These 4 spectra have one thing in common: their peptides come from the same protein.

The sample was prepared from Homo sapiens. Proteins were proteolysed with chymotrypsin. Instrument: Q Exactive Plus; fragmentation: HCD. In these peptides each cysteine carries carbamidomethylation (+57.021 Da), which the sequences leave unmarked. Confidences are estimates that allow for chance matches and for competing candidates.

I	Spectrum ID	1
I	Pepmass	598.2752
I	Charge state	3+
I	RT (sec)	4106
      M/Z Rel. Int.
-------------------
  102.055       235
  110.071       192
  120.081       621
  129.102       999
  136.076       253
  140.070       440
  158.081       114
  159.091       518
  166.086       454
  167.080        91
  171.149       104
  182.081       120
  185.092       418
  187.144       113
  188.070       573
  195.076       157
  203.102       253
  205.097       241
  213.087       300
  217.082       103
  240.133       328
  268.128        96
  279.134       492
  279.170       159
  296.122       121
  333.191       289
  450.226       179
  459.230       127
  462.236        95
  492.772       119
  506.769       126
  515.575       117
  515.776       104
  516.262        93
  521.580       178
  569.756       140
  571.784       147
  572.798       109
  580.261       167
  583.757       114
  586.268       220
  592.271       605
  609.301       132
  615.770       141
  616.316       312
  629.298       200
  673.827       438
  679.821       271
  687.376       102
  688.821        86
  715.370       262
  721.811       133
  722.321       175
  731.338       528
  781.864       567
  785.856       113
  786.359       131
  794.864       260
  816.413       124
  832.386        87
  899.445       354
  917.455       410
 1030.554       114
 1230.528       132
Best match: ETTDDSLREHFEKW
Est. probability: 0.99
Fragment ions:
- 102.055: a1
- 110.071: imm(H)
- 120.081: imm(F)
- 159.091: imm(W)
- 203.102: a2
- 205.097: y1
- 213.087: b2-H2O
- 217.082: int. TD
- 333.191: y2
- 462.236: y3
- 516.262: y7²⁺
- 521.580: y12³⁺
- 572.798: y8²⁺
- 583.757: b10-H2O²⁺
- 592.271: precursor-H2O³⁺
- 609.301: y4
- 616.316: y9²⁺
- 673.827: y10²⁺
- 721.811: b12-H2O²⁺
- 731.338: y11²⁺
- 781.864: y12²⁺
- 785.856: b13-H2O²⁺
- 786.359: b13-NH3²⁺
- 794.864: b13²⁺
- 832.386: y13²⁺

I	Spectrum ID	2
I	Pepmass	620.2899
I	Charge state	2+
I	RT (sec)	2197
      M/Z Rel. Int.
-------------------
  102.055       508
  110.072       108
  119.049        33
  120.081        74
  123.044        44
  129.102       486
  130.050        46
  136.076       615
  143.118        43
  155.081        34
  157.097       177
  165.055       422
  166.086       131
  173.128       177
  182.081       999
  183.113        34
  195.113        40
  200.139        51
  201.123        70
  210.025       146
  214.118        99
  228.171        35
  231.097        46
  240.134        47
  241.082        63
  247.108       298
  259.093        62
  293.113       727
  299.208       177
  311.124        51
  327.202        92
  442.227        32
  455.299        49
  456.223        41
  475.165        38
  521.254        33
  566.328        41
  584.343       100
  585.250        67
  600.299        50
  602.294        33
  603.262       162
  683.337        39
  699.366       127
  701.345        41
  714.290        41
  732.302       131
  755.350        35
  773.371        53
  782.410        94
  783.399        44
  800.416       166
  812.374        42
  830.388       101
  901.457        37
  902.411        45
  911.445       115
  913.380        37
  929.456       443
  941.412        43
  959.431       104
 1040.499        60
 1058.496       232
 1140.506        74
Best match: VGGIKEDTEEY
Est. probability: 0.99
Fragment ions:
- 102.055: imm(E)
- 129.102: a2
- 136.076: imm(Y)
- 157.097: b2
- 182.081: y1
- 214.118: b3
- 231.097: int. TE
- 241.082: int. EE-H2O
- 259.093: int. EE
- 293.113: y2-H2O
- 299.208: a4
- 311.124: y2
- 327.202: b4
- 455.299: b5
- 456.223: b9-H2O²⁺
- 475.165: int. EDTE
- 566.328: b6-H2O
- 584.343: b6
- 699.366: b7
- 782.410: b8-H2O
- 800.416: b8
- 901.457: a9
- 911.445: b9-H2O
- 913.380: y7
- 929.456: b9
- 1040.499: b10-H2O
- 1058.496: b10
- 1140.506: y10

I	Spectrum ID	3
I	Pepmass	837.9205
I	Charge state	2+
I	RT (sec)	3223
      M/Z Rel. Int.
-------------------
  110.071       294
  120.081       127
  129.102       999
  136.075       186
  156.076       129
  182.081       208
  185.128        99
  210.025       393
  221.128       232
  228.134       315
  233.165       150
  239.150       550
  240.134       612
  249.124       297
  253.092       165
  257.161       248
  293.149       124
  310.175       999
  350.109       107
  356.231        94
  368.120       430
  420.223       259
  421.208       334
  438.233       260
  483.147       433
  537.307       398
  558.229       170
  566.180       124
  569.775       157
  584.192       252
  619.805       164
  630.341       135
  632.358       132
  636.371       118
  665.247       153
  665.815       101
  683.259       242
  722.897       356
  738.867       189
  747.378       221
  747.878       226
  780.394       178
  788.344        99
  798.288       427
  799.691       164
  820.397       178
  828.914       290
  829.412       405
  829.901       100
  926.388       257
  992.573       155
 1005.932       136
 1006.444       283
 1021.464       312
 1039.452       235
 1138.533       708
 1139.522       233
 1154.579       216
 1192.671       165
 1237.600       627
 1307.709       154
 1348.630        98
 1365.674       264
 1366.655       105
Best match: DDHDTVDKIVVQKY
Est. probability: 0.99
Fragment ions:
- 110.071: imm(H)
- 136.075: imm(Y)
- 182.081: y1
- 228.134: int. VQ
- 253.092: int. DH
- 257.161: int. QK
- 293.149: y2-NH3
- 310.175: y2
- 350.109: b3-H2O
- 356.231: int. VQK
- 368.120: b3
- 420.223: y3-H2O
- 421.208: y3-NH3
- 438.233: y3
- 483.147: b4
- 537.307: y4
- 566.180: b5-H2O
- 569.775: b10²⁺
- 584.192: b5
- 636.371: y5
- 665.247: b6-H2O
- 683.259: b6
- 722.897: y12²⁺
- 738.867: b13-NH3²⁺
- 747.378: b13²⁺
- 747.878: b13²⁺ M+1
- 780.394: y13²⁺
- 798.288: b7
- 828.914: precursor-H2O²⁺
- 829.412: precursor-NH3²⁺
- 926.388: b8
- 992.573: y8
- 1021.464: b9-H2O
- 1039.452: b9
- 1138.533: b10
- 1192.671: y10
- 1237.600: b11
- 1307.709: y11
- 1348.630: b12-NH3
- 1365.674: b12

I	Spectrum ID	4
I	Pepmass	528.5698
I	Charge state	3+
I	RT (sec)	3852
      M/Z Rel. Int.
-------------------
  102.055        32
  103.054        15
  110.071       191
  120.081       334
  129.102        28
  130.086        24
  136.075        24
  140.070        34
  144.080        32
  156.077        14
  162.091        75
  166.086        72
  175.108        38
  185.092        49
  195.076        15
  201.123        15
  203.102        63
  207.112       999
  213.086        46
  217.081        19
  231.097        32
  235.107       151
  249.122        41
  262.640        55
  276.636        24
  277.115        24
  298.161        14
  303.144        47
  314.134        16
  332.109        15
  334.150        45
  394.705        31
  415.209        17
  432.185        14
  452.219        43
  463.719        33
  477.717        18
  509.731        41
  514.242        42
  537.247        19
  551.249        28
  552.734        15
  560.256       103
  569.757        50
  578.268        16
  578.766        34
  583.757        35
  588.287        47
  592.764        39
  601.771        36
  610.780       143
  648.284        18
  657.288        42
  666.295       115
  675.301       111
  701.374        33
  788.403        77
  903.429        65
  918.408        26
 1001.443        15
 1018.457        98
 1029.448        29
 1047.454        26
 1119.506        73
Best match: SFETTDDSLREHF
Est. probability: 0.99
Fragment ions:
- 102.055: imm(E)
- 110.071: imm(H)
- 120.081: imm(F)
- 166.086: y1
- 175.108: int. TT-CO
- 185.092: int. TT-H2O
- 201.123: int. SL
- 203.102: int. TT
- 207.112: a2
- 213.086: int. ET-H2O
- 217.081: int. TD
- 231.097: int. ET
- 235.107: b2
- 249.122: int. FE-CO
- 277.115: int. FE
- 303.144: y2
- 332.109: int. TDD
- 394.705: y6²⁺
- 432.185: y3
- 452.219: y7²⁺
- 509.731: y8²⁺
- 551.249: y9-H2O²⁺
- 560.256: y9²⁺
- 588.287: y4
- 601.771: y10-H2O²⁺
- 610.780: y10²⁺
- 666.295: y11-H2O²⁺
- 675.301: y11²⁺
- 701.374: y5
- 788.403: y6
- 903.429: y7
- 1018.457: y8
- 1119.506: y9

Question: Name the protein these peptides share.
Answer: Heterogeneous nuclear ribonucleoprotein A3 (HNRNPA3, P51991).

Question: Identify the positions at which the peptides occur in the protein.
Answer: SFETTDDSLREHF (43-55), ETTDDSLREHFEKW (45-58), VGGIKEDTEEY (130-140), DDHDTVDKIVVQKY (175-188).

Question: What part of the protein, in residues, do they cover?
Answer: 41 of 378 residues covered (11%).